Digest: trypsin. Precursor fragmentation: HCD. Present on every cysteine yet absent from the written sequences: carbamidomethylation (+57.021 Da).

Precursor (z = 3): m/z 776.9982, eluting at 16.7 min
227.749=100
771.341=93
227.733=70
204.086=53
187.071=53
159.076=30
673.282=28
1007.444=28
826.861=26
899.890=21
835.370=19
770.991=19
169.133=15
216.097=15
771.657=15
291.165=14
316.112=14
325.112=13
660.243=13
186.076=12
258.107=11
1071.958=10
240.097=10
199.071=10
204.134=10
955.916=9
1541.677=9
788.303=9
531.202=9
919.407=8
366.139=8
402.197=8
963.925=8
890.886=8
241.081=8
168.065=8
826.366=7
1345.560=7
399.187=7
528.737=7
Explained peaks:
204.134 y2
291.165 y3
919.407 y8
528.737 y9^2+
1345.560 y12
673.282 y12^2+
1541.677 y14
771.341 y14^2+
835.370 y15^2+
899.890 y16^2+
963.925 y17^2+
1007.444 y18^2+
1071.958 y19^2+
187.071 b2
316.112 b3
531.202 b5
660.243 b6
788.303 b7
402.197 y4-18
826.366 y15-18^2+
826.861 y15-17^2+
890.886 y16-18^2+
159.076 a2
770.991 prec-18^3+
216.097 int(SQ)
240.097 int(QE-18)
258.107 int(QE)
399.187 int(PVSD)
Leading candidate: GEESQEQPVSDSHQQQDESGK - 99%
Molecular formula: C91H141N29O43
Theoretical neutral mass: 2327.9738 Da
Error: -0.4 ppm
Bonds covered: 11 of 20
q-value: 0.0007
Residues whose order the peaks leave open: G1-E2, P8-V9, S10-S12, Q14-E18, G20-K21